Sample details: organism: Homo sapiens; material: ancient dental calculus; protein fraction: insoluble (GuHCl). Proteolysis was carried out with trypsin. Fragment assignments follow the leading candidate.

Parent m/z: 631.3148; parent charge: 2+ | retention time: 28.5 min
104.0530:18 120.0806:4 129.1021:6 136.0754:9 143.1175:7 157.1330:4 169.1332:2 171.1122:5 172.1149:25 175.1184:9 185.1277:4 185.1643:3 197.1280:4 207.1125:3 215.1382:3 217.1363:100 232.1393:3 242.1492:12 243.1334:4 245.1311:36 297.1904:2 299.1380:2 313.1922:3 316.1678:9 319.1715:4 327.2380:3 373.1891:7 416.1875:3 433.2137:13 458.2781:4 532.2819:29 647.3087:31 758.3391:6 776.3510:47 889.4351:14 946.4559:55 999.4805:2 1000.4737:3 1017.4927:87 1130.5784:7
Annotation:
104.0530  immonium M
143.1175  internal GL-CO
157.1330  internal LA-CO
171.1122  internal GL
175.1184  y1+
185.1277  internal LA
215.1382  internal LE-CO
217.1363  a2+
232.1393  y2+
242.1492  internal LAG
243.1334  internal LE
245.1311  b2+
316.1678  b3+
319.1715  y3+
373.1891  b4+
416.1875  y4-NH3+
433.2137  y4+
532.2819  y5+
647.3087  y6+
758.3391  y7-H2O+
776.3510  y7+
889.4351  y8+
946.4559  y9+
999.4805  y10-H2O+
1000.4737  y10-NH3+
1017.4927  y10+
1130.5784  y11+
ID: MLAGLEDVNSGR (0.99)
Mods: none
Formula: C51H88N16O19S
Calculated monoisotopic mass: 1260.6132 Da
Share of listed intensity explained: 88%
Bond coverage: 11 of 11
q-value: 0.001
Precursor neutral mass: 1260.615 Da